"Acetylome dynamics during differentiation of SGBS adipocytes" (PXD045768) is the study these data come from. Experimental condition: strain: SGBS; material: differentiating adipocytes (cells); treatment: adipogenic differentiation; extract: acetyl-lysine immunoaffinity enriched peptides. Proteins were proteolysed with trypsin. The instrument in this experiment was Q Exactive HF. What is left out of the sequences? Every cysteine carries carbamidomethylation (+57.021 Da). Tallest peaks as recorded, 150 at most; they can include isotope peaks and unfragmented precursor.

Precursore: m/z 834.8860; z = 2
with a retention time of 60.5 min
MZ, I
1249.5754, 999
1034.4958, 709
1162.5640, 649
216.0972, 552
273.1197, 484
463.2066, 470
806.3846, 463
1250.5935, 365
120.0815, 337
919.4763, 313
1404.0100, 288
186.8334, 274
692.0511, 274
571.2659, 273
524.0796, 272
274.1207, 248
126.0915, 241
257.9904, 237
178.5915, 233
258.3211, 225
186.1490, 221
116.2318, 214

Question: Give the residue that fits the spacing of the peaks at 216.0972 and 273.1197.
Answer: It works out to 57.0225, which fits glycine (G) (residue mass 57.0215).

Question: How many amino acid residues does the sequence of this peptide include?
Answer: Residue count: 15.

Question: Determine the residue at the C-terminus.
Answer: That is arginine (R).

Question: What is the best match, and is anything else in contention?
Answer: TNGFSGADLTEICQR
Probability: 99%
Alternatives: n/a

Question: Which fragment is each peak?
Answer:
  120.08 imm. F
  216.10 b2+
  273.12 b3+
  274.12 int. IC
  463.21 y3+
  806.38 y6+
  919.48 y7+
  1034.50 y8+
  1162.56 y10+
  1249.58 y11+

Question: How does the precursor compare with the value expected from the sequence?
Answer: The calculated m/z is 834.8859, so the error is +0.1 ppm.

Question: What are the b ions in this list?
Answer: b2 and b3.

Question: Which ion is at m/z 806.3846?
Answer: The signal at m/z 806.3846 corresponds to y6+, namely the last 6 residues (TEICQR), charge 1+.

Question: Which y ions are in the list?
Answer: y3, y6, y7, y8, y10 and y11.